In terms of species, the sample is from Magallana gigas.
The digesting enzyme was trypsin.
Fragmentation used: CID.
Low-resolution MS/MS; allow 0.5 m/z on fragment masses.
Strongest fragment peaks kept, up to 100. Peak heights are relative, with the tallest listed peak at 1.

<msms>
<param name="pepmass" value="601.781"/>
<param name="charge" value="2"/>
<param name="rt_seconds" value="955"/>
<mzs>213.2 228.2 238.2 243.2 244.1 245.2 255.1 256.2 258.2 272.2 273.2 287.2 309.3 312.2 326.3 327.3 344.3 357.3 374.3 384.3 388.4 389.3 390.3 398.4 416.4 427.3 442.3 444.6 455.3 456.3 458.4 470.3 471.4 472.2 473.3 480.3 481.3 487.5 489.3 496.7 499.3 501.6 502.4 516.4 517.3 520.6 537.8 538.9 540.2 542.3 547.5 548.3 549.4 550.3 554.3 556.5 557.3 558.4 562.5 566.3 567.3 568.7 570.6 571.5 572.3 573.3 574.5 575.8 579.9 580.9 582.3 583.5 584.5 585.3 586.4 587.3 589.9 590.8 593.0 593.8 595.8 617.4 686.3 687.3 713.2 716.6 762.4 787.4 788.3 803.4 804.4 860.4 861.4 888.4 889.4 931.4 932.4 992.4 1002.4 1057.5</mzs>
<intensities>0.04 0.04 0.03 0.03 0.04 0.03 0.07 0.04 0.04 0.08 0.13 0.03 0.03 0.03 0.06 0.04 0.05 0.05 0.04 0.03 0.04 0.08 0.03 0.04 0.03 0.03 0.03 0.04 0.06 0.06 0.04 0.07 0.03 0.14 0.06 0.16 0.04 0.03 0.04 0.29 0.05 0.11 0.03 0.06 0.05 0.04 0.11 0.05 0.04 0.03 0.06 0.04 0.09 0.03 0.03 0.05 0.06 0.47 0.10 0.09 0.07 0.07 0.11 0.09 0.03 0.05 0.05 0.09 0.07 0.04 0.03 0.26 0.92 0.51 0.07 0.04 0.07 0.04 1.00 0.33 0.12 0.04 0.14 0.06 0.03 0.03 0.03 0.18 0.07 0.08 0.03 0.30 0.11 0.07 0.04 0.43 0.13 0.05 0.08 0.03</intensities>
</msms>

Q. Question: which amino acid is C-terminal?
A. Arginine [R].

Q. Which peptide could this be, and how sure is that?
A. AGDATTTIC(cam)HR
Reliability: 99%

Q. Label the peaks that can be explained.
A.
- 244.1: b3
- 287.2: a4
- 312.2: y2
- 472.2: y3
- 473.3: y3+i
- 480.3: y8^2
- 499.3: b6-18
- 537.8: y9^2
- 566.3: y10^2
- 593.0: prec-18^2
- 686.3: y5
- 687.3: y5+i
- 787.4: y6
- 788.3: y6+i
- 888.4: y7
- 889.4: y7+i

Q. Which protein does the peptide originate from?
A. methenyltetrahydrofolate cyclohydrolase (A0A8W8IQG9), residues 218 to 228.

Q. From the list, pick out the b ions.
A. b3.

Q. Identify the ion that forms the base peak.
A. m/z 593.0 is prec-18^2: the whole peptide after loss of water.